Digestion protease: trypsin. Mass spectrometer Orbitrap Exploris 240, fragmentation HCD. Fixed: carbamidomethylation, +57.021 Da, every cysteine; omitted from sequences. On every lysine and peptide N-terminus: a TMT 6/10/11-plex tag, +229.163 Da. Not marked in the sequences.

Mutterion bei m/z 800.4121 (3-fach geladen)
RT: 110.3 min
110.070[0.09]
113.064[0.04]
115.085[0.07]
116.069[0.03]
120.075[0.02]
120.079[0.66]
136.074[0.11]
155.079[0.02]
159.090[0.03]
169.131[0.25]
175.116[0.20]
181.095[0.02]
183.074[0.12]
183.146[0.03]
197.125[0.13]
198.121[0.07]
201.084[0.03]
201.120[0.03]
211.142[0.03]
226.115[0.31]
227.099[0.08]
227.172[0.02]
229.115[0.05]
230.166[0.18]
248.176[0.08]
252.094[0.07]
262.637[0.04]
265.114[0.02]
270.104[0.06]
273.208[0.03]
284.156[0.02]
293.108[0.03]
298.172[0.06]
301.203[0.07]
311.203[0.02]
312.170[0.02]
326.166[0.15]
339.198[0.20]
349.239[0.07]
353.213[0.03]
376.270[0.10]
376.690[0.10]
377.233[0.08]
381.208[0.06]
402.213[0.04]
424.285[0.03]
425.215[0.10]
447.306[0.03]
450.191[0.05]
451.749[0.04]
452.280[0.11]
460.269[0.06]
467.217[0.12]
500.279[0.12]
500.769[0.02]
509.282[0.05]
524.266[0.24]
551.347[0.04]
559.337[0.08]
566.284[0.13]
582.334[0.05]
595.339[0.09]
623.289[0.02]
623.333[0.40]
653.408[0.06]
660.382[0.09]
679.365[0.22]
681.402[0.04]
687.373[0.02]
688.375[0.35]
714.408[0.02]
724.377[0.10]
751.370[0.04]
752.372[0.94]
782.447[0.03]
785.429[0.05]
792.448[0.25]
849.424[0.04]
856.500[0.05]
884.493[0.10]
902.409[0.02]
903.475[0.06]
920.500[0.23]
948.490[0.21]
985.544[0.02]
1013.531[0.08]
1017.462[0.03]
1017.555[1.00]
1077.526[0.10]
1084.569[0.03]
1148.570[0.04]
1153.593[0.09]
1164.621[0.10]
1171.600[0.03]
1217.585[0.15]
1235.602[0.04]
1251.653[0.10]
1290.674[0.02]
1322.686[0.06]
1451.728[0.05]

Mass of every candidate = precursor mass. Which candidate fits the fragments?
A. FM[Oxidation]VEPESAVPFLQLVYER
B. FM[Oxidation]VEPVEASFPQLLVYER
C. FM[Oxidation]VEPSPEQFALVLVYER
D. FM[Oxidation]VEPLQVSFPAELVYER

B, which is FM[Oxidation]VEPVEASFPQLLVYER.

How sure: 99%
Assigned peaks: 120.079: Imm-F, 136.074: Imm-Y, 169.131: PV-28 internal, 175.116: y1, 183.074: EA-18 internal, 197.125: PV internal, 198.121: PQ-28 internal, 201.084: EA internal, 201.120: VE-28 internal, 226.115: PQ internal, 227.099: EP internal, 227.172: LL internal, 229.115: VE internal, 230.166: tag ion, 265.114: YE-28 internal, 293.108: YE internal, 326.166: VEP internal, 339.198: PQL internal, 349.239: a1, 377.233: b1, 450.191: y3-17, 451.749: y7-18(2+), 452.280: PQLL internal, 460.269: b2-64, 467.217: y3, 500.279: y8-18(2+), 500.769: y8-17(2+), 509.282: y8(2+), 524.266: b2, 551.347: PQLLV internal, 559.337: b3-64, 566.284: y4, 595.339: a3, 623.333: b3, 679.365: y5, 688.375: b4-64, 714.408: PQLLVY internal, 724.377: a4, 752.372: b4, 785.429: b5-64, 792.448: y6, 849.424: b5, 884.493: b6-64, 903.475: y7-17, 920.500: y7, 948.490: b6, 1013.531: b7-64, 1017.555: y8, 1077.526: b7, 1084.569: b8-64, 1148.570: b8, 1164.621: y9, 1171.600: b9-64, 1217.585: b9-18, 1235.602: b9, 1251.653: y10, 1322.686: y11, 1451.728: y12